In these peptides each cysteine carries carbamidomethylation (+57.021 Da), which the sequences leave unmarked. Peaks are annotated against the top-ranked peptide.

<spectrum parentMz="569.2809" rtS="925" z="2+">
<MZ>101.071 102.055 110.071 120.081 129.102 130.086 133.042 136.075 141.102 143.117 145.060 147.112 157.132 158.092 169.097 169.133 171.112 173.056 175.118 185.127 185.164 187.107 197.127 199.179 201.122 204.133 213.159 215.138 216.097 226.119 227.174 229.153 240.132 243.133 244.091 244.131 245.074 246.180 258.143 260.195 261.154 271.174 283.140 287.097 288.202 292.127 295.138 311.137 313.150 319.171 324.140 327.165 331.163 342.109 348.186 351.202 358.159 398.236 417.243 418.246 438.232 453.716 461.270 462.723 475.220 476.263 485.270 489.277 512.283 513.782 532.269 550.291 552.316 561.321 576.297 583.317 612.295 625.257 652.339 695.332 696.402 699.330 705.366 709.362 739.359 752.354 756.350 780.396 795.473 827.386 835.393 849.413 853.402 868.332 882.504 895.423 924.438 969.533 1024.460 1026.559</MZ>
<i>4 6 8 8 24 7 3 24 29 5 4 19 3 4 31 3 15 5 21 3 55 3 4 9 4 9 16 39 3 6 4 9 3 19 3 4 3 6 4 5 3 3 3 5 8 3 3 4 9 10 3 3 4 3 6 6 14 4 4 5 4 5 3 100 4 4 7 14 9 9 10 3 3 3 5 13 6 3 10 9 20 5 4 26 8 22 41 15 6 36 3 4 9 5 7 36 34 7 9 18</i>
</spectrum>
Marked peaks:
y1 175.118
y3 319.171
y5 489.277
y6 652.339
y7 709.362
y8 780.396
y9 895.423
y10 1024.460
b2 243.133
b3 358.159
y1-17 158.092
a2 215.138
DAG internal 244.091
AGY internal 292.127
Imm-E 102.055
Imm-Y 136.075
Sequence: LEDAGYAVGSR 99%
PTMs: none
Molecular formula: C48H76N14O18
Theoretical neutral mass: 1136.5462 Da
Precursor error: +0.9 ppm
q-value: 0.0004
Organism: Arabidopsis thaliana
Precursor neutral mass: 1136.547 Da
Probable second peptide in the scan: VIPAGSSSSFGK (2+), giving y1 147.112, y2 204.133, b2 213.159, y3 351.202, y4 438.232, y6 612.295, y7 699.330, y8 756.350, y9 827.386, y10 924.438

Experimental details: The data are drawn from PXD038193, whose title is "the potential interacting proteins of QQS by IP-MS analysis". In terms of species, the sample is from Arabidopsis thaliana. Recorded for this sample: material: anthers; time: flower stage 12-15; genotype: wild type; extract: anti-FLAG immunoprecipitation. Digestion protease: trypsin. The mass spectrometer used was LTQ, with HCD as the fragmentation method.